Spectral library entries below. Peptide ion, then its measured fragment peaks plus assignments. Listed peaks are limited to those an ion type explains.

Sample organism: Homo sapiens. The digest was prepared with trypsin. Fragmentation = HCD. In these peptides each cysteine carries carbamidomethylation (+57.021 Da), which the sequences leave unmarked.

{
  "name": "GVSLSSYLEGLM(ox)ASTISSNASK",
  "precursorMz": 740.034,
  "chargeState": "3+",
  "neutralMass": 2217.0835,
  "peak_mz": [129.103,136.076,147.113,157.098,173.129,183.114,187.144,197.129,201.124,215.140,219.080,226.120,234.145,243.135,244.130,300.157,305.183,318.149,339.205,419.228,444.245,506.255,593.291,694.337,706.376,807.419,894.460,918.460,965.497],
  "int": [50,16,4,20,16,4,4,5,15,16,16,23,19,4,17,5,4,5,24,8,5,30,100,6,52,41,39,5,31],
  "ann": ["a2+","immonium Y","y1+","b2+","SL-CO internal","SL-H2O internal","TI-CO internal","TI-H2O internal","SL internal","TI internal","M(ox)A internal","b3-H2O+","y2+","LE internal","b3+","LEG internal","y3+","GLM(ox) internal","b4-H2O+","y4+","b5+","y5+","y6+","b7+","y7+","b8+","y9+","b9-H2O+","y10+"]
}
Match probability: 99%

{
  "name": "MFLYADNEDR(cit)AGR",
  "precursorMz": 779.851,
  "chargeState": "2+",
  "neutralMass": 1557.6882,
  "peak_mz": [104.053,120.081,136.076,175.119,207.113,232.140,233.165,235.108,249.160,251.121,261.160,277.154,279.116,303.177,348.191,392.200,424.223,443.237,460.263,495.261,558.265,575.290,575.744,584.254,704.333,801.347,818.375,916.376,933.402,987.412,1004.438,1150.476,1167.502,1263.561,1280.587],
  "int": [9,12,22,6,3,9,6,4,16,88,7,9,100,11,3,39,5,3,7,2,2,6,2,2,4,6,10,11,20,21,31,19,26,8,9],
  "ann": ["immonium M","immonium F","immonium Y","y1+","YA-CO internal","y2+","FL-CO internal","YA internal","LY-CO internal","a2+","FL internal","LY internal","b2+","y3+","LYA internal","b3+","FLY internal","y4-NH3+","y4+","FLYA internal","y5-NH3+","y5+","y10-NH3++","y10++","y6+","y7-NH3+","y7+","y8-NH3+","y8+","y9-NH3+","y9+","y10-NH3+","y10+","y11-NH3+","y11+"]
}
Match probability: 99%

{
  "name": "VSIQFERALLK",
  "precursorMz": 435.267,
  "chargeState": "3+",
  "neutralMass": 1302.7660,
  "peak_mz": [101.072,102.056,120.081,129.103,130.087,147.113,159.113,173.129,187.109,201.125,242.151,260.197,438.772,444.320,493.792,494.290,502.801,559.342,600.416,602.858,729.467,860.477,876.529,986.576,987.549,1004.590],
  "int": [25,12,77,90,67,100,43,96,31,29,19,33,6,6,30,45,53,46,8,95,19,5,62,6,7,46],
  "ann": ["immonium Q","immonium E","immonium F","y1-H2O+","y1-NH3+","y1+","a2+","SI-CO internal","b2+","SI internal","IQ internal","y2+","y7++","y4+","y8-H2O++","y8-NH3++","y8++","y9++","y5+","y10++","y6+","b7+","y7+","y8-H2O+","y8-NH3+","y8+"]
}
Match probability: 99%